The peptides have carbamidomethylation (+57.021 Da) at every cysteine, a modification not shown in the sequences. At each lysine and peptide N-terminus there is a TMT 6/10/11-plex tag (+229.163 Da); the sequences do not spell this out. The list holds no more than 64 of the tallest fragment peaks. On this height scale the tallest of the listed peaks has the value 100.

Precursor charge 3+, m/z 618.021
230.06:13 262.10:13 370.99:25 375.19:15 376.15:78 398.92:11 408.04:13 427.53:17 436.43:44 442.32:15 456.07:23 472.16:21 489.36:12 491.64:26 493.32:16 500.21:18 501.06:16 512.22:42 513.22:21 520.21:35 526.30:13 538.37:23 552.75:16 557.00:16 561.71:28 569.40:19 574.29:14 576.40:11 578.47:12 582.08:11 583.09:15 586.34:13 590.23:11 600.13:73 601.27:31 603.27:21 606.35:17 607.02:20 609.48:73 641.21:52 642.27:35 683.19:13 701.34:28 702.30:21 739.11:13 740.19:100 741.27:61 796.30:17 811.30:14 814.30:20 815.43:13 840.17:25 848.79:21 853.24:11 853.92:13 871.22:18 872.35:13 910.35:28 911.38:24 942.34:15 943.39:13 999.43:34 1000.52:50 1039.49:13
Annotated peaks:
- 262.10: y(2) +SR
- 375.19: y(3) +L
- 512.22: y(4) +H
- 641.21: y(5) +E
- 740.19: y(6) +V
- 910.35: y(8) +GI
- 520.21: y(10)^2 +GA
- 576.40: y(11)^2 +L
- 442.32: b(2) +VL
- 701.34: b(5) +GDS
- 814.30: b(6) +L
- 942.34: b(8) +GA
- 472.16: b(8)^2
- 999.43: b(9) +G
- 500.21: b(9)^2
- 557.00: b(10)^2 +I
- 606.35: b(11)^2 +V
- 796.30: b(14)^2 or b(6)-H2O
- 741.27: y(6) isotope
- 815.43: b(6) isotope
Call: VLGDSLGAGIVEHLSR
Chance of being right: 99%
Modifications: only the fixed ones
Explained intensity: 36%
From protein: Excitatory amino acid transporter 1 (SLC1A3, P43003)
Observed mass: 1851.041 Da
Cleavage: one end was not made by the enzyme

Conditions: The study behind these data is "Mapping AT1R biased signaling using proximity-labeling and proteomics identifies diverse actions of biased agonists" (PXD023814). Source organism: Homo sapiens. Experimental condition: material: cells (streptavidin-enriched proximity-labeled proteins); genotype: doxycycline-inducible AT1R-APEX overexpression; extract: biotin-streptavidin enrichment; method: TMT multiplexed labeling, Orbitrap. Protein digestion was performed with trypsin. MS2 fragmentation method: CID. Expect fragment mass errors of up to 0.5 m/z.